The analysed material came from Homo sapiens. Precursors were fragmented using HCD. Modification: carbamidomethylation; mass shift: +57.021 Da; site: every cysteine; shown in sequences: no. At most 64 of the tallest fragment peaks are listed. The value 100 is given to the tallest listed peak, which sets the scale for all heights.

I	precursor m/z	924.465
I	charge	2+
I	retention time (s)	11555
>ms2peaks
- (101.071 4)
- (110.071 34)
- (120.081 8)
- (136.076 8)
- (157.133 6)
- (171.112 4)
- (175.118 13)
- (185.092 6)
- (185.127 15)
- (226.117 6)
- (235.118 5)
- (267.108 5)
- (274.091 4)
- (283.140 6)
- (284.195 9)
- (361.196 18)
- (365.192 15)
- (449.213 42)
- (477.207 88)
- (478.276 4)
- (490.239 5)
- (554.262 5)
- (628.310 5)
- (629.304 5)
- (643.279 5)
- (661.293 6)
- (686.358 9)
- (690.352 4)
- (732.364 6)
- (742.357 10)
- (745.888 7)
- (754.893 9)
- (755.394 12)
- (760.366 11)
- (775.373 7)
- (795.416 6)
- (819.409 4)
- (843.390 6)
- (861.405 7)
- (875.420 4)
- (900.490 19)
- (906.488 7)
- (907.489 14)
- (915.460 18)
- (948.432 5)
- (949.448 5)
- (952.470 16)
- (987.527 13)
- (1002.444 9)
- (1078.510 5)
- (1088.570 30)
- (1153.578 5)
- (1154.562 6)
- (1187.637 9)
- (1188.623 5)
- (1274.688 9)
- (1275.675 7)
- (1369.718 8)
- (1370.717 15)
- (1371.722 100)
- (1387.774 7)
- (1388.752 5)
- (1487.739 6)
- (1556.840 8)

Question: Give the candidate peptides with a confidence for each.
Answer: [-17.0265]-QVEHPSVTSPLTVEWR
How sure: firm, 99%

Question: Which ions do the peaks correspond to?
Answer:
y12 1371.722
b4 477.207
a4 449.213
imm(H) 110.071
y9 1088.570
y7 900.490
prec-H2O²⁺ 915.460
y2 361.196
y1 175.118
y8 987.527
y13²⁺ iso1 755.394
b7 760.366
b7-H2O 742.357
y13²⁺ 754.893
y12²⁺ 686.358
y10 1187.637
y13-H2O²⁺ 745.888
b8 861.405
b14 1487.739
b8-H2O 843.390
int(PS) 185.092
b6 661.293
a7 732.364
b6-H2O 643.279
b9 948.432
int(EH) 267.108
int(HP) 235.118
y3 490.239
y14²⁺ 819.409
y5 690.352
imm(Q) 101.071